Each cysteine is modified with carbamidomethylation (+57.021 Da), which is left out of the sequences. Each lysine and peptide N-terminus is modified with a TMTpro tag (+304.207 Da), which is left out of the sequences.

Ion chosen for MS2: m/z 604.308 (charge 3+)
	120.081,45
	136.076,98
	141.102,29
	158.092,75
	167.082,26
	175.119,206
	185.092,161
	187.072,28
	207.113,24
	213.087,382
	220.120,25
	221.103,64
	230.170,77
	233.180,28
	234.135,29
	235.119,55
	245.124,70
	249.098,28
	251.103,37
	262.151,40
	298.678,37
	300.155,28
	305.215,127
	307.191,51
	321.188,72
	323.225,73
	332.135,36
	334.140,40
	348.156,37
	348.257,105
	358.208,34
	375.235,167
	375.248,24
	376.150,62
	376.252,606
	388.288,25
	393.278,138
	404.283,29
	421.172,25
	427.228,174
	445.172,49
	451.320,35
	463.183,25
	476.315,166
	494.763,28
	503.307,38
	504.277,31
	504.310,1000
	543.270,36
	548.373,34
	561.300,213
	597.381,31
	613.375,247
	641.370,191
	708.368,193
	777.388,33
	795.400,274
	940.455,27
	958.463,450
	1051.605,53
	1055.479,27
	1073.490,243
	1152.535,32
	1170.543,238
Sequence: AQHPDYSFGELSR
Match confidence: 99%
Mods: only the fixed ones
Theoretical neutral mass: 1809.8971 Da
Share of listed intensity explained: 85%
Protein match: Protein polybromo-1 (Pbrm1, Q8BSQ9)
Position in protein: 1399-1411
Organism: Mus musculus
Precursor neutral mass: 1809.902 Da
Ion assignments: {"b2": 504.310, "b1": 376.252, "y8": 958.463, "internal-PD": 213.087, "y7": 795.400, "a3": 613.375, "y9": 1073.490, "y10": 1170.543, "y5": 561.300, "y1": 175.119, "y6": 708.368, "b3": 641.370, "b5^2": 427.228, "y3": 375.235, "a2": 476.315, "internal-PD-CO": 185.092, "cleaved tag": 305.215, "a1": 348.257, "imm(Y)": 136.076, "y1-NH3": 158.092, "b3^2": 321.188, "y2-NH3": 245.124, "internal-PDY": 376.150, "internal-HP": 235.119, "imm(F)": 120.081, "y2": 262.151, "internal-FGE": 334.140, "internal-YS": 251.103, "b7-H2O^2": 543.270, "y3-NH3": 358.208, "y7-H2O": 777.388, "y10-H2O": 1152.535, "y4": 504.277, "internal-GEL": 300.155, "internal-GE": 187.072, "y8-H2O": 940.455, "y9-H2O": 1055.479, "internal-PDYS": 463.183, "internal-SFGE": 421.172}

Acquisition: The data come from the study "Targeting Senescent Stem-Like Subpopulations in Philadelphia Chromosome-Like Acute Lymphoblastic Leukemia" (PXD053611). organism=Mus musculus. Experimental condition: run type: fraction series; material: leukemia cells from xenograft; health: CRLF2-rearranged Ph-like B-cell acute lymphoblastic leukemia; treatment: ruxolitinib in vivo; extract: TiO2 phosphopeptide enrichment; mixed channels: ruxolitinib 0, 3, 7, 28, 56 days in two xenograft models; fraction: 20. Proteolysis: trypsin. Instrument: Q Exactive HF; fragmentation: HCD.